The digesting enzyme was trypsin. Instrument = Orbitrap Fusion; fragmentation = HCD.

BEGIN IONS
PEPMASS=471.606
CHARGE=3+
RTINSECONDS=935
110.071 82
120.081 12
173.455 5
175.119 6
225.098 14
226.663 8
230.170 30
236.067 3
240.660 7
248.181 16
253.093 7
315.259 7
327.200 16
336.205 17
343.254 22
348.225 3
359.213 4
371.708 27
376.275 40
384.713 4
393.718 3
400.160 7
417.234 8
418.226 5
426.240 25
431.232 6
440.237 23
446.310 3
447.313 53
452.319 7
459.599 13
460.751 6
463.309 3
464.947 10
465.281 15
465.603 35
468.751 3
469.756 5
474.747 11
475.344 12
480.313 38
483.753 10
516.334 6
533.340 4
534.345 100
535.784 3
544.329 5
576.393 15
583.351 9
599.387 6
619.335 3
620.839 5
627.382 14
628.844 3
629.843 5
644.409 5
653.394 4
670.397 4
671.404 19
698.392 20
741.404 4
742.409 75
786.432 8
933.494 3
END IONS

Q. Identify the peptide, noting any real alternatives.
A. [+229.1629]-LHFDHSAK[+229.1629]
Match probability: 99%
Other possibilities: none close

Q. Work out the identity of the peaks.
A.
110.07 → imm H
120.08 → imm F
225.10 → internal HS
230.17 → tag ion
240.66 → b2++
253.09 → internal DH
315.26 → a1
327.20 → y4-H2O++
336.21 → y4++
343.25 → b1
371.71 → b4++
376.28 → y1
384.71 → y5-H2O++
393.72 → y5++
400.16 → internal HFD
431.23 → b5-H2O++
440.24 → b5++
447.31 → y2
452.32 → a2
465.60 → prec-H2O+++
474.75 → b6-H2O++
480.31 → b2
483.75 → b6++
516.33 → y3-H2O
534.35 → y3
535.78 → y7++
599.39 → a3
627.38 → b3
653.39 → y4-H2O
671.40 → y4
742.41 → b4
786.43 → y5
933.49 → y6

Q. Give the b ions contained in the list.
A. b1, b2, b3, b4, b5 and b6.

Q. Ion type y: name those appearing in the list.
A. y1, y2, y3, y4, y5, y6 and y7.